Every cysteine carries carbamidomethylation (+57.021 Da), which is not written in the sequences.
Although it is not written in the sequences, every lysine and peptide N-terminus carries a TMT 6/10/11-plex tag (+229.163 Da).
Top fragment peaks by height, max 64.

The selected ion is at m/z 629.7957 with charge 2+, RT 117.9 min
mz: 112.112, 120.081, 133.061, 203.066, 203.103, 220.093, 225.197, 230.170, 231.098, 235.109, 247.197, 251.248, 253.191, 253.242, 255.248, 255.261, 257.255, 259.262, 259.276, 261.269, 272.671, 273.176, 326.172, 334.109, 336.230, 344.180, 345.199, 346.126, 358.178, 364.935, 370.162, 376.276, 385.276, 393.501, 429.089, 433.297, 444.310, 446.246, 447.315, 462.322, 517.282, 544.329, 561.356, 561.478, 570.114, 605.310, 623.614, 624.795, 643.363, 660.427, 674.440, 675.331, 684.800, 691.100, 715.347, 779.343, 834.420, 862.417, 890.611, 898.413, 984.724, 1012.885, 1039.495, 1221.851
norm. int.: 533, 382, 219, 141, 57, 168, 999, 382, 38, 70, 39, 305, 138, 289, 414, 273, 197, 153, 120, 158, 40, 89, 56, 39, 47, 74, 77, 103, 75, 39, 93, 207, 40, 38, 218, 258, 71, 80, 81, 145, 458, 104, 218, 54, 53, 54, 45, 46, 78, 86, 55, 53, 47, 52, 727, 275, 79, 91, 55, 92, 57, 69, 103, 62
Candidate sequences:
* DTAM[Oxidation]DFLSN [99%]
Mods: oxidation on M4
Theoretical neutral mass: 1257.5750 Da
Share of listed intensity explained: 31%
Bonds covered: 6 of 8
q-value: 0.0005
Observed mass: 1257.577 Da
Order not shown by the fragments: M4-D5, F6-L7
Assignments: 120.081 [F immonium], 133.061 [y1], 203.066 [y2-NH3], 220.093 [y2], 230.170 [whole tag], 345.199 [b1], 446.246 [b2], 517.282 [b3], 715.347 [b5-CH4SO], 779.343 [b5], 862.417 [b6-CH4SO], 1039.495 [b7]

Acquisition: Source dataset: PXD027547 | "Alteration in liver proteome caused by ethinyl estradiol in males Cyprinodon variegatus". Sample source (organism): Cyprinodon variegatus. Proteins were cut into peptides with trypsin. What were the spectra measured on? LTQ Orbitrap Elite.